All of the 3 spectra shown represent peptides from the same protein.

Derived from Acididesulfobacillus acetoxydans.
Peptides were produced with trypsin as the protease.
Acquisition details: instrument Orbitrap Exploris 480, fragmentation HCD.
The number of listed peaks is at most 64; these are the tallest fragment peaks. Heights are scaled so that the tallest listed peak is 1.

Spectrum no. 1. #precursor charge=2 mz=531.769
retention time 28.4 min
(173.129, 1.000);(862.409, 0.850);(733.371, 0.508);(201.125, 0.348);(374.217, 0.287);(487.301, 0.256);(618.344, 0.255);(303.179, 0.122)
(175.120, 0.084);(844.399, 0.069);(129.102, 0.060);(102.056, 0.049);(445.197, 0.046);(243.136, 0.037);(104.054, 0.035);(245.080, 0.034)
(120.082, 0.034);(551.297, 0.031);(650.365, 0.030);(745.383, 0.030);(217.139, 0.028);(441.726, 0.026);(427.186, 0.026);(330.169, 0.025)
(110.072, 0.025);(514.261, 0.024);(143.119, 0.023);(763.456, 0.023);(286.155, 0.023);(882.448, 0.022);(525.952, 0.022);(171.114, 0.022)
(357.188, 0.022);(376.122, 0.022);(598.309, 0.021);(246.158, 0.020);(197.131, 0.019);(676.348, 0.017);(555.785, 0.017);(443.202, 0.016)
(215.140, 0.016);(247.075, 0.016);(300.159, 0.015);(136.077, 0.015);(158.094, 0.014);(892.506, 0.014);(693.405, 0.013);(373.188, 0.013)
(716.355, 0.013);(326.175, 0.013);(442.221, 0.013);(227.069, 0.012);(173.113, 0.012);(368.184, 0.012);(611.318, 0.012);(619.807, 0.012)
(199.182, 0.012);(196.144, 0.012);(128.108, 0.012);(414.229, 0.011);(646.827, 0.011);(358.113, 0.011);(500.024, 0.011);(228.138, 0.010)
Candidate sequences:
  SLEDMLAGAR (prob. 99%)
Labelled peaks:
| m/z | ion |
|---|---|
| 102.056 | Imm-E |
| 104.054 | Imm-M |
| 158.094 | y1-NH3 |
| 173.129 | a2 |
| 175.120 | y1 |
| 201.125 | b2 |
| 215.140 | LE-CO internal |
| 227.069 | ED-H2O internal |
| 243.136 | LE internal |
| 245.080 | ED internal |
| 246.158 | y2 |
| 247.075 | DM internal |
| 286.155 | y3-NH3 |
| 303.179 | y3 |
| 330.169 | b3 |
| 357.188 | y4-NH3 |
| 374.217 | y4 |
| 376.122 | EDM internal |
| 427.186 | b4-H2O |
| 445.197 | b4 |
| 487.301 | y5 |
| 618.344 | y6 |
| 733.371 | y7 |
| 844.399 | y8-H2O |
| 862.409 | y8 |

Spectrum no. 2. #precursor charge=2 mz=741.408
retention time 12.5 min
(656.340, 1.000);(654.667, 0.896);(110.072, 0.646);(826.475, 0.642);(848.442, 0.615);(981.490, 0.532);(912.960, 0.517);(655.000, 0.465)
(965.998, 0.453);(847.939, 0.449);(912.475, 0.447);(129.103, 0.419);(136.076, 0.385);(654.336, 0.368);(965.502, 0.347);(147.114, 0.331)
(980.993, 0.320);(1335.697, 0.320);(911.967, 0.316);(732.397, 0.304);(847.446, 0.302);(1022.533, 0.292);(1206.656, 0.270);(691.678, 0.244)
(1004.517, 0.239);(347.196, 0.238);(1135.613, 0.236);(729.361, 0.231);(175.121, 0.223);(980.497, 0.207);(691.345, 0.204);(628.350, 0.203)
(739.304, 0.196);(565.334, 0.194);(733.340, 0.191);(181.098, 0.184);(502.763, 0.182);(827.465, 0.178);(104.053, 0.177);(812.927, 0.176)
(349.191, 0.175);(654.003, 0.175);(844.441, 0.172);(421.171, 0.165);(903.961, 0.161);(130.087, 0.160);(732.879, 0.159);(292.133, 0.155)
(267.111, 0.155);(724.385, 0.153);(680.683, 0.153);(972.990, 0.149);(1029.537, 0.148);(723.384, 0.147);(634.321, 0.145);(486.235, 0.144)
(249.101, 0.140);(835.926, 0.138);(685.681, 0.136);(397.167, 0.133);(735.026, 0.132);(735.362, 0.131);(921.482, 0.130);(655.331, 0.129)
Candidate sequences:
  AREEGIPPATLAEK (prob. 99%)
Labelled peaks:
| m/z | ion |
|---|---|
| 129.103 | y1-H2O |
| 130.087 | y1-NH3 |
| 147.114 | y1 |
| 347.196 | y3 |
| 486.235 | b4 |
| 502.763 | b10-H2O²⁺ |
| 628.350 | a6 |
| 656.340 | b6 |
| 732.397 | p-H2O²⁺ |
| 826.475 | y8 |
| 921.482 | b9 |
| 1004.517 | b10-H2O |
| 1022.533 | b10 |
| 1135.613 | b11 |
| 1206.656 | b12 |
| 1335.697 | b13 |

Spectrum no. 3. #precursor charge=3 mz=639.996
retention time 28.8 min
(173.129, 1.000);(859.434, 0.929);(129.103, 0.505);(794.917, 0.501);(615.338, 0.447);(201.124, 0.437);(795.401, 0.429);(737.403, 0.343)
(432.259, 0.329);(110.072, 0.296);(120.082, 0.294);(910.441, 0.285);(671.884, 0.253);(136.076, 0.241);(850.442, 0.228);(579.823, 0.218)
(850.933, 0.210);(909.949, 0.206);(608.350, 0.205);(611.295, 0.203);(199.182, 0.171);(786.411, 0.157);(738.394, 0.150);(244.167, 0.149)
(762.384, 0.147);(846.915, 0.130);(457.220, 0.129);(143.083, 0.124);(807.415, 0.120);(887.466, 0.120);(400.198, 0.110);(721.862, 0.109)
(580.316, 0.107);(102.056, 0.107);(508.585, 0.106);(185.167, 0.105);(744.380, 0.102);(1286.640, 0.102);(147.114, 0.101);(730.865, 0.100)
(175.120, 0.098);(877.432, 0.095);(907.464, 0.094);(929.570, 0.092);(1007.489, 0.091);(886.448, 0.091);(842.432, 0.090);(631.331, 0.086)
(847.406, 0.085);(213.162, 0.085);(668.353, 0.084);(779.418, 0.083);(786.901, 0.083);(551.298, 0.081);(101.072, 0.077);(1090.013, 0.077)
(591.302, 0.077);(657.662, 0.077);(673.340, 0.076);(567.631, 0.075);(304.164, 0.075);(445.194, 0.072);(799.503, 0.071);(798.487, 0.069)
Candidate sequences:
  SLEDMLAGARVEVDERK (prob. 99%)
Labelled peaks:
| m/z | ion |
|---|---|
| 102.056 | Imm-E |
| 129.103 | y1-H2O |
| 147.114 | y1 |
| 173.129 | a2 |
| 201.124 | b2 |
| 432.259 | y3 |
| 445.194 | b4 |
| 551.298 | y9²⁺ |
| 579.823 | y10²⁺ |
| 615.338 | y11²⁺ |
| 671.884 | y12²⁺ |
| 737.403 | y13²⁺ |
| 786.411 | y14-NH3²⁺ |
| 794.917 | y14²⁺ |
| 850.442 | y15-H2O²⁺ |
| 850.933 | y15-NH3²⁺ |
| 859.434 | y15²⁺ |
| 877.432 | b16-H2O²⁺ |
| 886.448 | b16²⁺ |
| 907.464 | y16-NH3²⁺ |

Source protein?
Cysteine--tRNA ligase (cysS, A0A8S0WEF5).

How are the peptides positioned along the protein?
AREEGIPPATLAEK (54-67), SLEDMLAGAR (134-143), SLEDMLAGARVEVDERK (134-150).

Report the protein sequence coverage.
31 of 503 residues, which is 6%.